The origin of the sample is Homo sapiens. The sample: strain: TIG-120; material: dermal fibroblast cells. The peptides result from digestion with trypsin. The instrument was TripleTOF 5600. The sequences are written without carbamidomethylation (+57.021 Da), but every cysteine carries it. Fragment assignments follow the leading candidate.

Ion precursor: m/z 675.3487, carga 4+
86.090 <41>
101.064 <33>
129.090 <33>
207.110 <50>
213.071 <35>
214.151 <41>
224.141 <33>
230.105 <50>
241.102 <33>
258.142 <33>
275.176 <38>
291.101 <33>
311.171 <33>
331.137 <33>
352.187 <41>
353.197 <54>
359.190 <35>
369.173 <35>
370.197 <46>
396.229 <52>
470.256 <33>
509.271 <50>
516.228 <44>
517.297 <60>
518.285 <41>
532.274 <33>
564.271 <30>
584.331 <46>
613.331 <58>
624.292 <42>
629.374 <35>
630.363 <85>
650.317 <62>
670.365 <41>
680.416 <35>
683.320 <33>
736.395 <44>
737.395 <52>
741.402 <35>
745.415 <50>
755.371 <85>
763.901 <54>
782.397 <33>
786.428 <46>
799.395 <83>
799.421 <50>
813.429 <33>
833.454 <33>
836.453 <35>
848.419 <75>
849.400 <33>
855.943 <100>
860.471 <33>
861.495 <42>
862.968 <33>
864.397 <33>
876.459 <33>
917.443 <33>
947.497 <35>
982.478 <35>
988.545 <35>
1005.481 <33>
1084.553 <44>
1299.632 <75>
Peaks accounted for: y2 +QK 275.176; y7 848.419; y11 1299.632; y11^2 650.317; y14^2 +AQV 799.395; y15^2 +L 855.943; b5 630.363; b7 +ET 860.471; b15^2 876.459; y2-17 258.142; y4-17 516.228; y13-17^2 755.371; b2-18 224.141; b5-17 613.331; b6-18 741.402; b9-17 1084.553; a2 214.151
Leading candidate: QLQFLETQLAQVSQHVSDLEEQK
ID confidence: 0.90
Runners-up: none close
Molecular formula: C117H188N32O41; Mass error: +1.7 ppm; Intensity explained: 34%; Cleavages seen: 8 of 22; From protein: FYVE and coiled-coil domain-containing protein 1 (FYCO1, Q9BQS8)